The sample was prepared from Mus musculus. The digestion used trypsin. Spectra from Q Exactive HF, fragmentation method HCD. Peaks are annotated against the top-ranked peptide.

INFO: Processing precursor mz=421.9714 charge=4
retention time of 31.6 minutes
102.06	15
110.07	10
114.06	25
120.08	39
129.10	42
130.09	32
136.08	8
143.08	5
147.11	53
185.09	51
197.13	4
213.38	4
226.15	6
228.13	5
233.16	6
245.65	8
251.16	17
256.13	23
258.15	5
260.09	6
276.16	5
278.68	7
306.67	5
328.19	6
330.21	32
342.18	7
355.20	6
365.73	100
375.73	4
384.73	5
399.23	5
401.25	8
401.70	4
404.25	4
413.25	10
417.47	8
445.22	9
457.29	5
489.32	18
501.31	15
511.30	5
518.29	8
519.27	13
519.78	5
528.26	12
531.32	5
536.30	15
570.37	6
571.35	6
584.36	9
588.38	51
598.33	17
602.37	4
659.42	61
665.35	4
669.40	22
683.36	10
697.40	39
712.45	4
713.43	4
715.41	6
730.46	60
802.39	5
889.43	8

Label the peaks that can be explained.
147.11: y1 +K, 276.16: y2 +E, 404.25: y3 +K, 501.31: y4 +P, 251.16: y4²⁺, 802.39: y7 +GDE, 401.70: y7²⁺, 889.43: y8 +S, 445.22: y8²⁺, 399.23: b3 +ELR, 536.30: b4 +H, 683.36: b5 +F, 342.18: b5²⁺, 528.26: b9²⁺, 129.10: y1-H2O, 130.09: y1-NH3, 258.15: y2-H2O, 306.67: y5-H2O²⁺, 518.29: b4-H2O, 519.27: b4-NH3, 665.35: b5-H2O, 102.06: a1, 417.47: precursor-H2O⁴⁺, 260.09: int. SGD, 355.20: int. EPK, 110.07: imm H, 120.08: imm F

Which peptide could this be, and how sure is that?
{"ELRHFISGDEPKEK": "almost certain"}